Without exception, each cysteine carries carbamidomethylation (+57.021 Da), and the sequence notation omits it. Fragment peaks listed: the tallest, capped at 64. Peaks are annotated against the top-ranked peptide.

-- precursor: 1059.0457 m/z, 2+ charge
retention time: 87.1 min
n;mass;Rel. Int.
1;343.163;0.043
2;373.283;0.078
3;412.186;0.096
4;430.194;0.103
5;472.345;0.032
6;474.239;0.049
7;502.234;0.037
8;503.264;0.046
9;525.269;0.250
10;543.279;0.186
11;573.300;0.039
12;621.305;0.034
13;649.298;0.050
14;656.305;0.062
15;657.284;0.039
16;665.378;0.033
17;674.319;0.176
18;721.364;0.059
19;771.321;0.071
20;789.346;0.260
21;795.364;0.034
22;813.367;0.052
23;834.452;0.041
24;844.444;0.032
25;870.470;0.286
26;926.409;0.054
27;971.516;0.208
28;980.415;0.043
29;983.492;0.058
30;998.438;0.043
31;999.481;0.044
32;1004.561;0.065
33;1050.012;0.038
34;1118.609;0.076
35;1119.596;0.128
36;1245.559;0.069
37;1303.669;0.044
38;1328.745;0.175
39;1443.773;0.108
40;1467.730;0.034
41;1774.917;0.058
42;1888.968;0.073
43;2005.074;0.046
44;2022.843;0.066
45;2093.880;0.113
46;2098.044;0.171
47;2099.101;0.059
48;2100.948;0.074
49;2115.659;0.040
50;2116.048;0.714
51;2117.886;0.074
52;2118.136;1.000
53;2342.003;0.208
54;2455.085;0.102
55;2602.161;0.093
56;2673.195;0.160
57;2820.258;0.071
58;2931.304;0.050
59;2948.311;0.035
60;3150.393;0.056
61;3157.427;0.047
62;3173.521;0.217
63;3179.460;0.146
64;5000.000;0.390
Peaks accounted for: y3 +LLK 373.283; y4 +V 472.345; b3 +DLN 343.163; b4 +S 430.194; b5 +L 543.279; b6 +M 674.319; b7 +D 789.346; b9 +PI 999.481; b4-H2O 412.186; b5-H2O 525.269; b6-H2O 656.305; b6-NH3 657.284
Peptide matches:
* DLNSLMDPINDTKSTVLLK (confidence 90%)
Formula: C91H157N23O32S
Monoisotopic mass: 2116.1086 Da
Mass error: -15.0 ppm
Explained intensity: 18%
Bond coverage: 8 of 18
Precursor neutral mass: 2116.077 Da

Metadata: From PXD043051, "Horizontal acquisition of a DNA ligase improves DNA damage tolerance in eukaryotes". Sampled organism(s): Adineta vaga. Sample conditions: material: whole animal soluble protein extract. The protein sample was treated with trypsin for digestion. Run on timsTOF Pro.